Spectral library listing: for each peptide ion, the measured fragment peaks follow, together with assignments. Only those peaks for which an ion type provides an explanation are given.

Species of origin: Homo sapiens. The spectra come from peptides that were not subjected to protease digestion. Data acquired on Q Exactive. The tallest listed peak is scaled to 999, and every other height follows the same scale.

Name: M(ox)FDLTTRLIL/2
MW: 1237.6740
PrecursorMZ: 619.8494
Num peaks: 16
120.079 519 imm. F
132.102 66 y1+
231.113 73 b2-CH4SO+
245.186 89 y2+
267.115 394 a2+
295.111 193 b2+
346.138 106 b3-CH4SO+
410.138 213 b3+
441.212 225 b7++
615.417 156 y5+
716.469 556 y6+
829.554 383 y7+
881.415 144 b7+
944.580 999 y8+
994.500 321 b8+
1091.638 231 y9+
Confidence: very strong

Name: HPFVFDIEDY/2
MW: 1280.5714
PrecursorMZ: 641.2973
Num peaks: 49
120.078 78 imm. F
136.076 552 imm. Y
182.081 999 y1+
201.123 56 internal-DI-CO
215.139 16 internal-IE-CO
217.082 21 internal-ED-CO
217.133 22 internal-PF-CO
219.149 20 internal-FV-CO
227.066 131 internal-ED-H2O
229.118 28 internal-DI
235.119 464 b2+
243.133 40 internal-IE
245.077 112 internal-ED
245.128 78 internal-PF
247.144 31 internal-FV
263.103 56 internal-FD
279.098 160 y2-H2O+
297.108 650 y2+
344.197 108 internal-PFV
358.161 70 internal-DIE
362.170 32 internal-VFD
364.177 423 b3-H2O+
376.186 20 internal-FDI
382.188 80 b3+
408.139 34 y3-H2O+
426.150 24 y3+
453.260 25 a4+
463.244 102 b4-H2O+
473.187 13 internal-DIED
475.254 16 internal-VFDI
481.256 209 b4+
491.266 56 internal-PFVF
505.228 20 internal-FDIE
509.240 76 internal-FVFD
600.329 31 a5+
606.292 248 internal-PFVFD
610.311 86 b5-H2O+
628.324 135 b5+
719.381 72 internal-PFVFDI
725.340 767 b6-H2O+
743.351 925 b6+
828.441 220 a7+
838.424 315 b7-H2O+
856.438 628 b7+
957.483 104 a8+
967.468 507 b8-H2O+
985.477 338 b8+
1082.495 711 b9-H2O+
1100.501 320 b9+
Confidence: very strong

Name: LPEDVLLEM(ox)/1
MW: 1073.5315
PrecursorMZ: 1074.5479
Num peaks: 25
166.053 32 y1+
295.096 33 y2+
342.130 89 internal-PED
408.180 68 y3+
441.199 120 internal-PEDV
441.269 56 internal-DVLL
455.215 87 b4+
455.286 42 internal-VLLE
503.257 45 y4-H2O+
521.263 185 y4+
526.289 181 a5+
536.275 30 b5-H2O+
554.282 487 b5+
620.332 57 y5+
639.370 217 a6+
649.358 84 b6-H2O+
667.365 999 b6+
752.451 191 a7+
762.442 61 b7-H2O+
780.450 561 b7+
881.503 67 a8+
909.493 569 b8+
961.456 71 y8+
1010.540 384 prec-CH4SO+
1056.522 143 prec-H2O+
Confidence: very strong

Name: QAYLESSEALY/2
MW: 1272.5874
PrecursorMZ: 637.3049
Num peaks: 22
136.076 852 imm. Y
182.081 999 y1+
200.103 116 b2+
277.154 85 y2-H2O+
288.118 107 internal-SEA
295.165 186 y2+
363.168 235 b3+
375.151 149 internal-SSEA
406.195 86 internal-YLE
459.230 138 b4-NH3+
476.254 73 b4+
587.283 84 b5-H2O+
588.271 146 b5-NH3+
605.295 203 b5+
674.318 124 b6-H2O+
675.307 110 b6-NH3+
692.320 215 b6+
761.343 179 b7-H2O+
890.386 479 b8-H2O+
908.400 238 b8+
961.439 402 b9-H2O+
979.443 297 b9+
Confidence: very strong

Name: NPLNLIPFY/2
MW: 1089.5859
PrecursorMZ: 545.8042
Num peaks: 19
136.076 439 imm. Y
182.081 448 y1+
212.103 64 b2+
307.176 61 b3-H2O+
308.160 62 b3-NH3+
325.186 282 b3+
329.150 297 y2+
341.218 58 internal-LNL
422.203 142 b4-NH3+
426.201 390 y3+
438.273 223 internal-PLNL
439.229 434 b4+
524.319 102 a5+
535.288 423 b5-NH3+
551.355 71 internal-PLNLI
552.315 999 b5+
637.405 96 a6+
648.375 268 b6-NH3+
665.401 546 b6+
Confidence: very strong

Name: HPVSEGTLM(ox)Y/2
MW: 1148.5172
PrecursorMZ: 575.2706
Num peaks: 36
136.076 192 imm. Y
169.134 32 internal-PV-CO
182.081 188 y1+
197.129 21 internal-PV
235.119 253 b2+
261.127 59 internal-LM(ox)
265.118 334 y2-CH4SO+
284.162 12 internal-PVS
311.105 53 y2-H2O+
316.177 153 b3-H2O+
329.116 453 y2+
334.188 74 b3+
354.667 21 b7++
378.202 21 y3-CH4SO+
402.207 110 b8-H2O++
413.204 22 internal-PVSE
442.199 19 y3+
470.226 25 internal-PVSEG
532.251 39 b5-H2O+
543.268 53 prec-CH4SO++
550.262 49 b5+
571.272 45 internal-PVSEGT
589.274 34 b6-H2O+
607.283 114 b6+
680.336 32 a7+
690.320 707 b7-H2O+
708.331 641 b7+
752.347 61 y7-CH4SO+
793.419 229 a8+
803.401 717 b8-H2O+
821.418 999 b8+
851.416 51 y8-CH4SO+
904.448 152 b9-CH4SO+
948.462 64 y9-CH4SO+
950.441 125 b9-H2O+
968.444 165 b9+
Confidence: very strong